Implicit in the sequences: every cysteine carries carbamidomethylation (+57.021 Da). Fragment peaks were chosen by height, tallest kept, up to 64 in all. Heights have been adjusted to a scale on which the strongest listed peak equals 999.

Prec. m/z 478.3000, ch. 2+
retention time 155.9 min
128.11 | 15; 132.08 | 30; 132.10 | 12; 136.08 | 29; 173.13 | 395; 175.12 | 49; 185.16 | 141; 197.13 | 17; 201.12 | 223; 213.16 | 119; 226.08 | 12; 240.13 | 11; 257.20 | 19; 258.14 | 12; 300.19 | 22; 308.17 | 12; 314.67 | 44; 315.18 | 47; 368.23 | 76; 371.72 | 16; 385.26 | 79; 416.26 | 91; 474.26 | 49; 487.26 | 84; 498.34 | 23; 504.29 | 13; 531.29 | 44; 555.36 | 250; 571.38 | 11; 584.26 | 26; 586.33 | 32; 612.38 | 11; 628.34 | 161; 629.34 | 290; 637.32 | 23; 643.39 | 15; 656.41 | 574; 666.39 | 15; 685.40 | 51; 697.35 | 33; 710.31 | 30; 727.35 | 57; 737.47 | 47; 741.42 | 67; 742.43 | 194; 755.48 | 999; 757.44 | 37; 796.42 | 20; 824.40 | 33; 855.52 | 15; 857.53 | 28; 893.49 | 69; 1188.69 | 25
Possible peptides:
1. TVVTGLPLR (firm)
Modifications: none
Molecular formula: C43H78N12O12
Calculated monoisotopic mass: 954.5862 Da
Matched intensity: 58%
Bond coverage: 6 of 8
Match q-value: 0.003
Protein match: UDP-N-acetylglucosamine--N-acetylmuramyl-(pentapeptide) pyrophosphoryl-undecaprenol N-acetylglucosamine transferase (murG, A0A6N2U4D8)
Protein positions: 155-163
Species: Schaalia odontolytica
Residues whose order the peaks leave open: T1-V2, P7-L8
Ion assignments:
y7: 755.48
y6: 656.41
a2: 173.13
y5: 555.36
b2: 201.12
y3: 385.26
y3-17: 368.23
y1: 175.12
y7-18: 737.47
y4: 498.34
b3: 300.19
int. VTG: 258.14
int. VTG-18: 240.13

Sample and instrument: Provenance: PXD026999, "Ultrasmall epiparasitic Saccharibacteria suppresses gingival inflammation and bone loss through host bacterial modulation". The sample material stems from Schaalia odontolytica. Experimental condition: material: cell wall; medium: brain heart infusion (BHI) broth; time: 24 h growth; extract: mutanolysin-released cell wall proteins. The digestion used trypsin. Run on Orbitrap Fusion.